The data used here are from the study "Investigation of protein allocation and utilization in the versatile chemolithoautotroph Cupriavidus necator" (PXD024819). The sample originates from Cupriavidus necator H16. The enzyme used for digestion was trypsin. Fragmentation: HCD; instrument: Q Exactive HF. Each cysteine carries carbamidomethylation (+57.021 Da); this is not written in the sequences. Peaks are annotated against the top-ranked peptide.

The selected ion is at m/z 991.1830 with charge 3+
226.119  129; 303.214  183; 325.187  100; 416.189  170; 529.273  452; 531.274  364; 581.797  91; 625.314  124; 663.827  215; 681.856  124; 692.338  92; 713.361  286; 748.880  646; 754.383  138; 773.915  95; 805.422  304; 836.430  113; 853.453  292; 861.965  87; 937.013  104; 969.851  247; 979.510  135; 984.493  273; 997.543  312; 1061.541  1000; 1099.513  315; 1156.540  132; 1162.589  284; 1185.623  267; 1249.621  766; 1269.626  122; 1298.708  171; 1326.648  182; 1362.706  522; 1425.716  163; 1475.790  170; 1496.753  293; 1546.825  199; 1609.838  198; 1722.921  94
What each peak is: 1061.541 y9 | 1249.621 y11 | 748.880 b15++ | 1362.706 y12 | 529.273 b5 | 531.274 y9++ | 1099.513 b10 | 997.543 y9-CH4SO | 805.422 b16++ | 1496.753 b15 | 853.453 b8 | 713.361 b14++ | 1162.589 y10 | 984.493 b9 | 1185.623 y11-CH4SO | 969.851 precursor-CH4SO+++ | 663.827 b13++ | 1546.825 y14 | 1609.838 b16 | 303.214 y2 | 1326.648 b13 | 1298.708 y12-CH4SO | 1475.790 y13 | 416.189 b4 | 1425.716 b14 | 754.383 b7 | 1156.540 b11 | 226.119 int(PQ) | 681.856 y12++ | 625.314 y11++ | 1269.626 b12 | 836.430 y7 | 937.013 y18++ | 325.187 int(PQV) | 773.915 y14++ | 1722.921 b17 | 581.797 y10++ | 861.965 b17++
Peptide call: GRSDIPQVMN[+0.9840]GLGVAIISTPQGLM[+15.9949]TDRK (confidence 99%)
Modifications: deamidation on N10 and oxidation on M24
Formula: C125H215N37O42S2
Precursor error: +0.2 ppm
Share of listed intensity explained: 98%
Cleavages seen: 17 of 27
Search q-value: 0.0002
Protein match: Small ribosomal subunit protein uS8 (rpsH, Q0K633)
Location: 89-116
Taxon: Cupriavidus necator
Measured neutral mass: 2970.527 Da